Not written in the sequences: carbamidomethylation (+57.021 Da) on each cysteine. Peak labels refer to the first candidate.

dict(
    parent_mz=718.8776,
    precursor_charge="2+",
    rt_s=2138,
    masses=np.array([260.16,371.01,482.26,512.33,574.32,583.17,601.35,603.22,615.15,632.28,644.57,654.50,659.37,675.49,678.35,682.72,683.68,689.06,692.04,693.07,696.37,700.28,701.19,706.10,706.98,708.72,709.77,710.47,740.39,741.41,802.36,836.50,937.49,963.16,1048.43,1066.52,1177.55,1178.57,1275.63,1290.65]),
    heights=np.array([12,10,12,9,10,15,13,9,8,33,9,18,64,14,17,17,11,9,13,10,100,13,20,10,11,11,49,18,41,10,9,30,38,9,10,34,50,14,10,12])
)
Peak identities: 512.33 is y4 | 836.50 is y7 +LPN | 937.49 is y8 +T | 1066.52 is y9 +E | 601.35 is b6 | 1290.65 is b12 | 1048.43 is y9-H2O | 574.32 is y10-H2O++ | 482.26 is b5-H2O | 696.37 is b7-H2O | 709.77 is precursor-H2O++
Best candidate: GTIVETLPNAM(+15.99)FK
Estimated confidence: 99%
Lower-ranked matches: -
Molecular formula: C64H105N15O20S
Theoretical neutral mass: 1435.7381 Da
Bonds covered: 5 of 12

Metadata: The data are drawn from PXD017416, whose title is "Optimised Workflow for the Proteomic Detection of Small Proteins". The sample under study is from Bacillus subtilis subsp. subtilis str. 168. The sample: strain: 168 trp+; material: cells (intracellular proteins); extract: Lys-C digest; method: LTQ Orbitrap Elite, CID. Fragmentation technique: CID. Fragment m/z values are accurate only to about 0.5.